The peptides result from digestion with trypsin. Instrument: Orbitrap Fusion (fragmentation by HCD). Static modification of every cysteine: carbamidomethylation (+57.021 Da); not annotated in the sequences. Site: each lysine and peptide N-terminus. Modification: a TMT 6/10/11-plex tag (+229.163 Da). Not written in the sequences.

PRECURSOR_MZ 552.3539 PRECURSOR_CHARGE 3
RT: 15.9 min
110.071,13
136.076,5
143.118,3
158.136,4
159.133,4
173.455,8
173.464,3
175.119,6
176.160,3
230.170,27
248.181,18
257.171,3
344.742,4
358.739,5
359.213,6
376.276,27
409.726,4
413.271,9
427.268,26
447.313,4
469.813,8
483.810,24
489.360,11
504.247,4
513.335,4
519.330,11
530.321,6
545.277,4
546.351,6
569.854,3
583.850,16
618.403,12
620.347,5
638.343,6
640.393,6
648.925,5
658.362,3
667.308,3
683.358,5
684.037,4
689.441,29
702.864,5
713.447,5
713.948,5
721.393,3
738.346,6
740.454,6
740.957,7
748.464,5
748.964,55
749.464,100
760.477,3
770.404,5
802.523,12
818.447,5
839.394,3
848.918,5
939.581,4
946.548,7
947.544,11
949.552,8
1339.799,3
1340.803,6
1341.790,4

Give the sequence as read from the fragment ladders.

The precursor has m/z 552.3539 and charge 3+, which gives a neutral mass of 1654.040 Da.

The y series is read from the C-terminus and starts from water plus a proton (19.018):
y1 376.276: +357.258 = K(+229.16)
y2 489.360: +113.084 = L/I
y3 618.403: +129.043 = E
y4 689.441: +71.038 = A
y5 802.523: +113.082 = L/I
y6 939.581: +137.058 = H
Mass difference, last y ion to MH+: 715.47 = possibly E + K(+229.16), after taking off the terminal +229.16 (order not shown)

Putting the steps together: <gap 715.47>HLAELK. This is not a full sequence. L = Leu or Ile.

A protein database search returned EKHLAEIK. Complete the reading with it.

(tmt)-EK(tmt) accounts for the 715.47 gap (calc. 715.463).
Peptide mass: 1654.039 Da (calculated).

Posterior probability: 99%
Peak identities: 110.071 immonium H, 230.170 whole tag, 358.739 b2 2+, 359.213 b1, 376.276 y1, 427.268 b3 2+, 483.810 b4 2+, 489.360 y2, 519.330 b5 2+, 546.351 prec-H2O 3+, 583.850 b6 2+, 618.403 y3, 640.393 b7 2+, 648.925 y7 2+, 689.441 y4, 802.523 y5, 939.581 y6